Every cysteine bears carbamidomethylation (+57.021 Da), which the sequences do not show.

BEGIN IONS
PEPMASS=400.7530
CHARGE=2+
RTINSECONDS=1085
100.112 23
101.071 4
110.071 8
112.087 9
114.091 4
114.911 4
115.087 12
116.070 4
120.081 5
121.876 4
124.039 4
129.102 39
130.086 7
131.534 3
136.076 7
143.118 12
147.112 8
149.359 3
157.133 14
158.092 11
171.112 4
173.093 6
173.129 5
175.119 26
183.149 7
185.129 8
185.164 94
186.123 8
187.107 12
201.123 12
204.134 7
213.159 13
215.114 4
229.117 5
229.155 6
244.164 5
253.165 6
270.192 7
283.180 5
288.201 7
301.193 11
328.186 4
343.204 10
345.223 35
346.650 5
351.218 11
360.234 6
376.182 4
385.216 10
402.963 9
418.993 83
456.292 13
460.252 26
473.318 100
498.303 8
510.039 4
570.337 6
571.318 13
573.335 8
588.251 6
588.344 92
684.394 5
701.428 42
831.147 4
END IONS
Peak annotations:
  147.11 y1
  204.13 y2
  360.23 y3
  473.32 y4
  588.34 y5
  701.43 y6
  351.22 y6^2
  213.16 b2
  328.19 b3
  129.10 y1-H2O
  130.09 y1-NH3
  186.12 y2-H2O
  187.11 y2-NH3
  343.20 y3-NH3
  456.29 y4-NH3
  570.34 y5-H2O
  571.32 y5-NH3
  185.16 a2
  201.12 internal LD-CO
  229.12 internal LD
  270.19 internal LR
  385.22 internal DLR
  498.30 internal LDLR
  112.09 immonium R-NH3
Proposed peptide: VLDLRGK [near certain, 99%]
Modified residues: none
Molecular formula: C35H65N11O10
Calculated mass: 799.4916 Da
Precursor mass error: -0.2 ppm
Bond coverage: 6 of 6
Residues whose order the peaks leave open: none

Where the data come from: The sample derives from Mus musculus. Digestion of the proteins employed trypsin. Run on Q Exactive HF, fragmented with HCD.